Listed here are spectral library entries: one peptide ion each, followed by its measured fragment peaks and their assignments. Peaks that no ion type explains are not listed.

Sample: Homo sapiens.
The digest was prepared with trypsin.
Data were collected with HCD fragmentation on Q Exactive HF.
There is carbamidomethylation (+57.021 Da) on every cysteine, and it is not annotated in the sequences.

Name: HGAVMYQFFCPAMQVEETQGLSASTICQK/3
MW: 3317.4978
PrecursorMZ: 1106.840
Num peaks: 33
120.0808 17 imm F
169.0974 20 PA internal
258.1437 12 y2-17
260.1066 13 MQ internal
275.1711 11 y2
289.0961 12 CQ internal
329.1280 15 CPA internal
365.1936 19 b4
418.1759 12 y3-17
428.1961 36 PAMQ internal
435.2020 100 y3
496.2353 18 b5
527.2641 12 PAMQV internal
548.2863 20 y4
649.3330 24 y5
659.2975 21 b6
736.3652 51 y6
787.3547 40 b7
807.4012 36 y7
884.3885 13 b15^2
894.4345 74 y8
934.4215 33 b8
1007.5149 19 y9
1064.5450 70 y10
1081.4893 49 b9
1175.5734 13 y11-17
1192.6038 15 y11
1241.5240 80 b10
1293.6455 17 y12
1409.6115 21 b12
1540.6565 21 b13
1551.7365 19 y14
1668.7004 11 b14
P(correct): 99%

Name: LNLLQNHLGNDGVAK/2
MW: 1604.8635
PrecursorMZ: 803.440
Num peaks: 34
129.1022 28 y1-18
130.0863 17 y1-17
147.1128 29 y1
200.1394 21 a2
211.1078 10 b2-17
218.1499 57 y2
228.1343 100 b2
341.2183 75 b3
374.2396 37 y4
454.3022 12 b4
568.2784 7 y11-17^2
603.3117 7 y6
633.3329 15 y12^2
660.3308 46 y7
681.3641 8 y13-17^2
689.8753 21 y13^2
746.8954 10 y14^2
773.4146 28 y8
794.9274 24 precursor-17^2
805.4676 9 a7
833.4633 16 b7
910.4736 28 y9
946.5467 13 b8
1007.4901 7 y10-17
1024.5167 34 y10
1135.5482 20 y11-17
1152.5745 25 y11
1232.6373 16 b11
1265.6599 15 y12
1289.6625 7 b12
1360.7247 7 y13-18
1378.7532 7 y13
1388.7297 12 b13
1459.7582 8 b14
P(correct): 99%

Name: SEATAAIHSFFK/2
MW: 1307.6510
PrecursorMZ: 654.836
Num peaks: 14
120.0808 55 imm F
129.1023 100 y1-18
130.0863 44 y1-17
147.1129 59 y1
189.0870 67 a2
217.0820 90 b2
288.1187 26 b3
528.2822 27 y4
665.3392 36 y5
778.4210 18 y6
849.4612 37 y7
920.4998 25 y8
1021.5472 23 y9
1092.5826 25 y10
P(correct): 99%

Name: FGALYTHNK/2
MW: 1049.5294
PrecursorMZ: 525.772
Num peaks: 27
120.0808 100 imm F
129.1022 26 y1-18
130.0862 8 y1-17
136.0757 17 imm Y
147.1128 11 y1
177.1023 15 a2
205.0972 66 b2
239.1138 7 TH internal
242.1501 6 GAL internal
252.1092 8 HN internal
261.1557 17 y2
276.1342 42 b3
353.1569 4 THN internal
381.1871 5 y3-17
388.2086 5 y6^2
398.2145 21 y3
402.1772 6 YTH internal
423.7272 4 y7^2
452.2376 7 y8^2
499.2623 23 y4
516.2197 4 YTHN internal
644.3162 6 y5-18
645.2998 4 y5-17
662.3253 40 y5
775.4105 18 y6
846.4463 11 y7
903.4681 24 y8
P(correct): 99%